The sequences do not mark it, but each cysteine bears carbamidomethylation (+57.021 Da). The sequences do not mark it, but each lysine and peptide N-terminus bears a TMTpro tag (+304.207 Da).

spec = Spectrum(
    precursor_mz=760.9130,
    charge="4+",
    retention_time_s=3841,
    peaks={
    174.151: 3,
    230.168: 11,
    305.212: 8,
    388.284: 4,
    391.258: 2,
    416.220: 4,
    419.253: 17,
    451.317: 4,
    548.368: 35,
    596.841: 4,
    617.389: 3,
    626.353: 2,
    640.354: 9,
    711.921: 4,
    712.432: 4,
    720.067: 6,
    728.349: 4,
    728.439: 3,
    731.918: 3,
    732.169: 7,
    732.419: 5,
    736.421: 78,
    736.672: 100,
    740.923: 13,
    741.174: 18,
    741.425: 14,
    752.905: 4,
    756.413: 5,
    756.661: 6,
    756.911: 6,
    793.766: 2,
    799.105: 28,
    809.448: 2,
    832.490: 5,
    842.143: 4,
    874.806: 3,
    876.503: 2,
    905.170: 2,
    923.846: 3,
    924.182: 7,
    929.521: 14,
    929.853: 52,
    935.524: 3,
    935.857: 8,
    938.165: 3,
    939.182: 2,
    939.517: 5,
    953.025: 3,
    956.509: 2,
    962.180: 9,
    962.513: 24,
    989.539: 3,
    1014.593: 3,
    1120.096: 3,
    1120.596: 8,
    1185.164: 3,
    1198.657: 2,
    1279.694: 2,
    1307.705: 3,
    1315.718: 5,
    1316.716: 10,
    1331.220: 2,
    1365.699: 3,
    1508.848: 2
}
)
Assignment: NPEDKSPQLSLSPRPAS[+79.9663]PK
ID confidence: strong, 85%
Other candidates: NPEDKSPQLSLS[+79.9663]PRPASPK (very weak, 10%)
Modifications: phosphorylation on S17
Molecular formula: C112[13C]21H222N29[15N]6O42P
Bonds covered: 10 of 18
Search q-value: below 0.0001
Measured neutral mass: 3039.623 Da
Residues the ladder does not order: P2-E3, D4-K5, P7-Q8, S10-S12, P13-R14, P15-S17
Identified fragments (first sequence):
ion	m/z
intact tag	305.212
a(1)	391.258
b(1)	419.253
y(1)	451.317
y(2)	548.368
b(5)++	596.841
y(3)-H3PO4	617.389
b(6)++	640.354
b(14)+++	720.067
DKSP internal	732.419
prec-H3PO4++++	736.421
prec-H3PO4++++ M+1	736.672
b(8)++	752.905
prec-H2O++++	756.413
prec-NH3++++	756.661
prec-NH3++++ M+1	756.911
b(9)++	809.448
y(13)-H3PO4++	832.490
y(18)+++	874.806
b(12)++	953.025
y(16)++	1198.657
b(6)	1279.694

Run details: Species listed for the study: Homo sapiens and Bos taurus. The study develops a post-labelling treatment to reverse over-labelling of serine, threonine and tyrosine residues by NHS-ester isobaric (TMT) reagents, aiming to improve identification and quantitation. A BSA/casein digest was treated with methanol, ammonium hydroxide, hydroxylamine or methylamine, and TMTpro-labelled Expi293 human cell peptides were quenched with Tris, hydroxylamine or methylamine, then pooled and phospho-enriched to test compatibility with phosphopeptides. Experimental condition: strain: Expi293; material: cell line tryptic peptides; treatment: pooled quench conditions; extract: phosphopeptide enriched (Zr IMAC); pooled channels: Tris, hydroxylamine, methylamine quench. Proteins were proteolysed with trypsin. The instrument was Orbitrap Ascend, and the fragmentation method was HCD.